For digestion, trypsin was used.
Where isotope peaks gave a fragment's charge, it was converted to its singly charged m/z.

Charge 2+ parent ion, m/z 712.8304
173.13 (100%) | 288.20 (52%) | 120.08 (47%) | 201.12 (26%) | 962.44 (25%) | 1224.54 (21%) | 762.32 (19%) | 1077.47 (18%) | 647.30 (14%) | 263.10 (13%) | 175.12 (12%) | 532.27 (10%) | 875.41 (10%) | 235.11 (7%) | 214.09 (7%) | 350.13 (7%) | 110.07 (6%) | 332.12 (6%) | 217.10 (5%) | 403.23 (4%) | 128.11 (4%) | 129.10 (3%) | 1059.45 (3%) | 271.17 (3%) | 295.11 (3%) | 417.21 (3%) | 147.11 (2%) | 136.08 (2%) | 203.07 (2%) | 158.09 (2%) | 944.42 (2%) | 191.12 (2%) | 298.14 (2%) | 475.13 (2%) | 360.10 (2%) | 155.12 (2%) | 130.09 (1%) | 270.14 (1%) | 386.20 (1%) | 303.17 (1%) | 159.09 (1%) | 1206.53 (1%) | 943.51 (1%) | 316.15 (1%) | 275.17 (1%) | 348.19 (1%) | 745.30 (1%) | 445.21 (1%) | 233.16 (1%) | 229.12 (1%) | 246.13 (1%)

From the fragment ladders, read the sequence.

Taking the precursor at m/z 712.8304 with its charge of 2+, we get a neutral mass of 1423.646 Da.

With water plus a proton (19.018) as the starting point, the y ladder from the C-terminus reads:
y1 175.12: +156.10 = R
y2 288.20: +113.08 = L/I
y3 403.23: +115.03 = D
y4 532.27: +129.04 = E
y5 647.30: +115.03 = D
y6 762.32: +115.02 = D
y7 875.41: +113.09 = L/I
y8 962.44: +87.03 = S
y9 1077.47: +115.03 = D
y10 1224.54: +147.07 = F
End of the y ladder to MH+: 200.11 = a gap consistent with L/I + S, or T + V

The b-ion series, read from the N-terminus, with a start of 1.007 (one proton):
b2 201.12: +200.11 = a gap consistent with L/I + S, or T + V
b3 348.19: +147.07 = F

That gives [200.11]FDSLDDEDLR; these steps do not settle the rest. L is written for L/I.

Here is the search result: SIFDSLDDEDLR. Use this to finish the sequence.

Gap 200.11 -> SI (200.116)
The whole peptide comes to 1423.647 Da, against 1423.646 measured.

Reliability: confident, 99%
Fragment ions:
y1	175.12
y2	288.20
y3	403.23
y4	532.27
y5	647.30
y6	762.32
y7	875.41
y8	962.44
y9	1077.47
y10	1224.54
b2	201.12
b3	348.19
y1-NH3	158.09
y2-NH3	271.17
y3-NH3	386.20
y6-NH3	745.30
y9-H2O	1059.45
y10-H2O	1206.53
b4-H2O	445.21
a2	173.13
int. DS	203.07
int. LD	229.12
int. FD-CO	235.11
int. FD	263.10
int. DSL-H2O	298.14
int. DSL	316.15
int. FDS-H2O	332.12
int. FDS	350.13
int. DDE	360.10
int. DDED	475.13
imm F	120.08